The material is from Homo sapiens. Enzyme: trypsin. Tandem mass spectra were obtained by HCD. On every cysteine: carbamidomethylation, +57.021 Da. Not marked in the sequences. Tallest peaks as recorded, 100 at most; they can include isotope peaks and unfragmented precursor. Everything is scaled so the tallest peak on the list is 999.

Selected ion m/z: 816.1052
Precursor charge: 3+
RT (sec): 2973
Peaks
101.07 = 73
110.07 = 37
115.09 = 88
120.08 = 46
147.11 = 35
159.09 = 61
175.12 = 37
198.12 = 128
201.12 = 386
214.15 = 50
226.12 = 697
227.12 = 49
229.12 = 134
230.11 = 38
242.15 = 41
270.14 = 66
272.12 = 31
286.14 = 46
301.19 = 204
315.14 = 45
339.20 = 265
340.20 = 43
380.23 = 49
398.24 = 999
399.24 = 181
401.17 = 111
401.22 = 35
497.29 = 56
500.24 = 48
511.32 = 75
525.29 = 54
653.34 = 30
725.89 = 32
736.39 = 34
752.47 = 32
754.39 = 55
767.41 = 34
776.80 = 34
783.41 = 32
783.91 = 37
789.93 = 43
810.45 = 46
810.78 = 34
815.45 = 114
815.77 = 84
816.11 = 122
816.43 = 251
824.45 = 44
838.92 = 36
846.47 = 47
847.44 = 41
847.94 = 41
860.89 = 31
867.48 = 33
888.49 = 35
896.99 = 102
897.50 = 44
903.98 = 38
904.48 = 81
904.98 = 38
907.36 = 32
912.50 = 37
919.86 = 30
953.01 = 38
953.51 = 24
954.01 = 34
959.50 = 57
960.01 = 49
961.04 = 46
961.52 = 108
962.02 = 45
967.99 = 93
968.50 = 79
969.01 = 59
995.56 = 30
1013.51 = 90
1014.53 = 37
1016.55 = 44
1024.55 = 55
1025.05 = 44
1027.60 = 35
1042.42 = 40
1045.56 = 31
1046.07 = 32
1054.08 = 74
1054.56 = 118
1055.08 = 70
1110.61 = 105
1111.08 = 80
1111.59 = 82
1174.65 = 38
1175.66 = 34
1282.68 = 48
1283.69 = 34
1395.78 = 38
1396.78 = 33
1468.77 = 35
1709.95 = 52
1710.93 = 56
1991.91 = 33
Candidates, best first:
1) PQLWQTIQTQGHFQLQLPPGK with an M+1 precursor - 0.90
Calculated monoisotopic mass: 2444.2965 Da
Explained intensity: 61%
Bond coverage: 16 of 20
Protein: Thyroglobulin (TG, P01266)
Precursor neutral mass: 2445.294 Da (M+1 peak)
Stretches of unproven order: T9-H12, P19-G20
Annotation:
Q immonium: 101.07
H immonium: 110.07
F immonium: 120.08
y1: 147.11
W immonium: 159.09
a2: 198.12
int QL-CO: 214.15
b2: 226.12
b2 M+1: 227.12
int QT: 230.11
int QL: 242.15
y3: 301.19
int WQ: 315.14
b3: 339.20
b3 M+1: 340.20
y4-H2O: 380.23
y4: 398.24
y4 M+1: 399.24
a4: 497.29
y5: 511.32
b4: 525.29
b5: 653.34
y13 2+: 725.89
b6-H2O: 736.39
y7: 752.47
b6: 754.39
b13 2+: 783.41
b13 2+ M+1: 783.91
y14 2+: 789.93
p 3+: 815.77
p 3+ M+1: 816.11
b14-NH3 2+: 838.92
y15 2+: 846.47
b7: 867.48
y16-NH3 2+: 888.49
y16 2+: 896.99
y16 2+ M+1: 897.50
b15 2+: 903.98
b15 2+ M+1: 904.48
b15 2+ M+2: 904.98
b16-NH3 2+: 959.50
b16-NH3 2+ M+1: 960.01
b16 2+: 967.99
b16 2+ M+1: 968.50
b16 2+ M+2: 969.01
b17 2+: 1024.55
b17 2+ M+1: 1025.05
y9: 1027.60
y18-NH3 2+: 1045.56
y18-NH3 2+ M+1: 1046.07
y19 2+: 1110.61
y20 2+: 1174.65